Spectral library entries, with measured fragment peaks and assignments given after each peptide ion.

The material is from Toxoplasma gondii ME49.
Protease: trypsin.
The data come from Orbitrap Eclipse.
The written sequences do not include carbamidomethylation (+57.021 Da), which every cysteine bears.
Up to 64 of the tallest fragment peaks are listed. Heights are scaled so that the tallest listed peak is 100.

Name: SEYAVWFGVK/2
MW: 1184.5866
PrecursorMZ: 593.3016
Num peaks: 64
86.096 2
102.055 2 imm E
120.081 2 imm F
126.055 10
129.102 3 y1-18
130.086 4 y1-17
136.076 59 imm Y
144.065 3
147.113 9 y1
154.050 14
159.092 7 imm W
171.076 16
172.061 3
189.087 70 a2
199.071 2 b2-18
207.113 14 int(YA-28)
217.082 67 b2
235.108 17 int(YA)
246.182 5 y2
247.108 2
265.119 2
286.155 5 int(VW)
303.203 23 y3
306.159 2
334.151 2
334.175 3 int(YAV)
335.124 2
346.142 2
357.193 5 int(AVW)
362.136 3 b3-18
368.214 2 y6^2
374.150 2
380.146 23 b3
391.178 8 int(WFG)
392.147 2
433.172 3 b4-18
450.272 39 y4
451.183 9 b4
462.250 5
490.246 9 int(VWFG)
492.262 2
504.260 2 int(AVWF)
520.257 4 int(YAVW)
532.242 2 b5-18
533.288 2
550.252 2 b5
561.291 7
589.315 2
619.321 2 y5-17
621.318 2
622.307 2
632.357 2
636.351 65 y5
660.350 4
667.325 3
696.348 2
724.347 5
735.419 67 y6
795.416 2
806.455 83 y7
823.416 4
969.518 100 y8
1080.548 3 y9-18
1098.554 2 y9
Assignment confidence: confident

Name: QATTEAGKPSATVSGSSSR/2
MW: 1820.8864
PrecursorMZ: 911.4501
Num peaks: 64
129.101 5
175.119 8 y1
185.091 3
186.123 5
200.103 5 b2
211.119 3
231.099 4
283.139 3 b3-18
284.124 3 b3-17
304.162 9
349.149 4
367.164 7
384.189 4 b4-18
385.173 6 b4-17
486.234 3 b10^2
496.207 6
513.232 5 b5-18
514.223 4 b5-17
532.271 11
580.266 6 y6
584.267 4 b6-18
647.301 10
713.209 7
755.200 4
761.882 4
762.332 7
769.386 6 b8-18
770.399 4
780.378 4 y8
781.392 4
812.406 10
831.350 11
851.425 4 y9
872.416 3
877.360 8
885.433 4
894.436 5
902.946 36 precursor-17^2
903.441 55 precursor-17^2 M+1
938.453 3 y10
946.375 7
992.388 10
1017.489 4 y11-18
1018.498 5
1035.509 85 y11
1036.511 100 y11 M+1
1061.402 9
1107.412 4
1163.598 3 y12
1164.611 7
1176.425 8
1203.602 4 y13-17
1220.628 13 y13
1221.627 29
1291.451 12
1292.668 25
1337.498 4
1390.518 4
1421.704 8
1519.558 10
1522.752 7
1595.591 4
1623.790 4
1648.626 6
Assignment confidence: confident

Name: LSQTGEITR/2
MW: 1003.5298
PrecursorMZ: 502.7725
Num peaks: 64
84.044 15 imm E-18
84.080 16
86.096 76 imm L/I
101.070 26 imm Q
102.055 8 imm E
105.066 6
129.102 18
147.112 7
155.117 6
157.108 5 y1-18
158.092 8 y1-17
173.128 23 a2
175.119 48 y1
181.520 8
183.112 5 b2-18
187.070 5 int(GE)
197.128 9 int(IT-18)
201.123 14 b2
212.102 6
215.139 13 int(IT)
216.097 7 int(SQ)
229.130 6
276.166 12 y2
288.201 7
311.173 8 b3-18
360.219 6
389.251 24 y3
393.709 41 y7-18^2
399.151 7
428.713 7
437.227 15 y8-18^2
437.717 6 y8-17^2
445.741 26
473.271 7
493.775 12
494.272 62
516.245 9
517.243 15
518.237 5
518.304 5
532.291 8
575.316 64 y5
602.331 5
658.354 5 y6-18
660.352 11
664.375 9
676.364 100 y6
701.393 7
731.423 7
759.415 8
761.318 6
762.316 7
786.410 10 y7-18
787.399 19 y7-17
793.427 6
802.456 12
804.422 50 y7
830.455 18
848.462 22
858.460 6
873.437 12 y8-18
874.425 7 y8-17
891.454 65 y8
945.518 11
Assignment confidence: confident

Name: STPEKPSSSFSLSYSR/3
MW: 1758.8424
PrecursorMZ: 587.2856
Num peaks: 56
102.054 11 imm E
110.071 17
114.406 10
116.071 35
120.081 77 imm F
129.102 61
136.076 34 imm Y
143.081 40
161.092 46 a2
166.086 17
173.128 16
175.119 39 y1
177.195 14
189.087 37 b2
197.128 15
199.108 16
199.180 18
201.123 15
212.103 18
222.708 16
227.102 32
230.083 20
234.124 24
241.082 15
242.083 16
272.124 18 int(PSS)
355.197 20 int(PEK)
402.425 19
412.701 25
512.248 85 y4
557.240 42
558.240 44
560.241 28
578.805 19
625.327 41 y5
671.327 26
672.321 31
673.337 39 y12^2
673.842 42 y12^2 M+1
684.803 23
688.375 31
712.363 82 y6
759.418 29
786.393 48 y14^2
841.409 28 y7-18
859.440 20 y7
860.427 19
912.451 40
915.453 23
932.469 22
933.452 31
947.472 29
1033.510 22 y9
1074.564 25
1217.578 96 y11
1218.583 100 y11 M+1
Assignment confidence: probable

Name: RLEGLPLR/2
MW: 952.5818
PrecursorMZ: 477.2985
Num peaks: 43
84.044 8 imm E-18
84.081 12
86.096 51 imm L/I
96.235 5
102.055 9 imm E
110.071 24
112.086 14 imm R-17
115.086 8
116.070 10
120.081 21
129.102 22
130.086 11
136.075 19
147.112 6
157.108 12 y1-18
158.092 12 y1-17
175.119 93 y1
181.495 10
183.148 16 int(LP-28)
199.144 6
211.144 10 int(LP)
225.171 10
301.130 7
368.230 28 y3-17
399.235 9 b3
456.259 10 b4
466.254 8
468.285 10
468.786 100 precursor-17^2
541.345 25 a5
552.312 12 b5-17
555.360 19 y5
565.316 6
569.341 60 b5
588.312 15
620.329 7
664.303 7
684.405 23 y6
734.450 7
751.482 50 a7
779.477 35 b7
797.489 35 y7
894.542 25
Assignment confidence: confident